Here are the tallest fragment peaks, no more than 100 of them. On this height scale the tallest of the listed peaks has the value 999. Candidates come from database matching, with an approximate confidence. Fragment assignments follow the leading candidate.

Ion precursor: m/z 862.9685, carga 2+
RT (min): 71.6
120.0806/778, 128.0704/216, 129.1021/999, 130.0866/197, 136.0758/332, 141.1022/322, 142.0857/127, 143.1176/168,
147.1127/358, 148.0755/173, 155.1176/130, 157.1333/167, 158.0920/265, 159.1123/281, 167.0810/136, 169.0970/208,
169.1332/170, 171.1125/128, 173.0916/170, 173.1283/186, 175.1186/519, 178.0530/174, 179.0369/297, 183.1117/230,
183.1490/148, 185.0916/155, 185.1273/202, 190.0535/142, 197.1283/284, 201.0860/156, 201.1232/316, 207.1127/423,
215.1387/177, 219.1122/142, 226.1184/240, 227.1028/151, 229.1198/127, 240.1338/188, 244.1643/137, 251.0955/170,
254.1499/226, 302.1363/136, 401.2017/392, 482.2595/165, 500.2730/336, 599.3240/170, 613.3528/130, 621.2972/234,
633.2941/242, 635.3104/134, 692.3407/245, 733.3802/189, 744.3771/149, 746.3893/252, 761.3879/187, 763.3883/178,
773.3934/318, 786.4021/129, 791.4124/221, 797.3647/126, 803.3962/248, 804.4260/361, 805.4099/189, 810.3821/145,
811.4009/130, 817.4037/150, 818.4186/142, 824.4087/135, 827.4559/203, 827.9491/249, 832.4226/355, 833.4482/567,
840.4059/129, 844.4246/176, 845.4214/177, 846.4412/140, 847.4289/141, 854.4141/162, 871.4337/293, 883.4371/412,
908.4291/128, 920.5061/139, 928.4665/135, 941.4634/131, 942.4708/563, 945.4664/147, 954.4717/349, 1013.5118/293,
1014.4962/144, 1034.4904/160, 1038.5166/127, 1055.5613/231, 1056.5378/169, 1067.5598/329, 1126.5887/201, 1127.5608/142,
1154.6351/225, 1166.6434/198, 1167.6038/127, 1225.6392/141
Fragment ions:
635.3104: y7
692.3407: y8 +G
805.4099: y9 +L
942.4708: y10 +H
1013.5118: y11 +A
1126.5887: y12 +L
1225.6392: y13 +V
613.3528: y13²⁺
201.1232: b2 +VT
401.2017: b4 +AE
500.2730: b5 +V
599.3240: b6 +V
920.5061: b9 +LAH
818.4186: b17²⁺
804.4260: y17-H2O²⁺
183.1117: b2-H2O
254.1499: b3-H2O
482.2595: b5-H2O
173.1283: a2
244.1643: a3
302.1363: internal-TAE
Match: VTAEVVLAHLGGGSTSRA, probability 99%
Molecular formula: C73H125N23O25; Calculated mass: 1723.9217 Da; Intensity explained: 21%; Bonds covered: 10 of 17; From protein: Dolichyl-diphosphooligosaccharide--protein glycosyltransferase subunit 1 (RPN1, P04843); Organism: Homo sapiens; Termini: one end was not made by the enzyme

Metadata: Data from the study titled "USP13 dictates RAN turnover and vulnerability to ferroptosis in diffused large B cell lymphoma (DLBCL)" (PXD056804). Species of origin: Homo sapiens. Recorded for this sample: strain: HEK293T; material: cells; genotype: empty vector; medium: DMEM with 10% fetal bovine serum; time: 48 h after transfection. Digestion protease: trypsin. Mass spectrometer Q Exactive, fragmentation HCD.